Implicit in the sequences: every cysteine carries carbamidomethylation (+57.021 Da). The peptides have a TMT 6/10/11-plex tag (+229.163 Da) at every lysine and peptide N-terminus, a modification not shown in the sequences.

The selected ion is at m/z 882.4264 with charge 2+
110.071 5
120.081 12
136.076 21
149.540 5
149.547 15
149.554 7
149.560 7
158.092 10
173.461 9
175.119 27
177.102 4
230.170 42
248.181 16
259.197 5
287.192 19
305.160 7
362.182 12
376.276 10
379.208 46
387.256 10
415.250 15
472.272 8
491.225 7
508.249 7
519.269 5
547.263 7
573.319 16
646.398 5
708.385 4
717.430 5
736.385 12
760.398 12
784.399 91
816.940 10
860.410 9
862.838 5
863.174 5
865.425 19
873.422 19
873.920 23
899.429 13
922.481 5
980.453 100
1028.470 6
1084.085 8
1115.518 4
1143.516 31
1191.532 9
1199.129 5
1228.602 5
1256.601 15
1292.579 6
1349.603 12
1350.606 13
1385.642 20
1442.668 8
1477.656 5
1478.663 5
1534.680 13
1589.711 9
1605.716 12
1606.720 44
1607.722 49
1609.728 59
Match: GQGTYEDYLEGFR (confidence 0.99)
Modified residues: only the fixed ones
Elemental formula: C76[13C]4H115N18[15N]O26
Explained intensity: 67%
Bond coverage: 12 of 12
Species: Homo sapiens
Measured neutral mass: 1762.838 Da
Peak labels: {"y1": 175.119, "y3": 379.208, "y4": 508.249, "y6": 784.399, "y7": 899.429, "y8": 1028.470, "y9": 1191.532, "y10": 1292.579, "y11": 1349.603, "y12": 1477.656, "b1": 287.192, "b2": 415.250, "b3": 472.272, "b4": 573.319, "b5": 736.385, "b6": 865.425, "b7": 980.453, "b8": 1143.516, "b9": 1256.601, "b10": 1385.642, "b11": 1442.668, "y1-NH3": 158.092, "y2-NH3": 305.160, "y3-NH3": 362.182, "y4-NH3": 491.225, "a1": 259.197, "a2": 387.256, "a5": 708.385, "a8": 1115.518, "a9": 1228.602, "prec-H2O^2": 873.422, "prec-NH3^2": 873.920, "immonium F": 120.081, "immonium Y": 136.076, "whole tag": 230.170, "y11 13C": 1350.606, "y12 13C": 1478.663}

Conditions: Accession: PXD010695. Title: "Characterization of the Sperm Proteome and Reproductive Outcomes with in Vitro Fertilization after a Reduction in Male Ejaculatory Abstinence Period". The origin of the sample is Homo sapiens. Recorded for this sample: material: sperm from semen; clinical group: normal. Digestion protease: trypsin. Fragmentation by HCD; spectra measured on Orbitrap Fusion.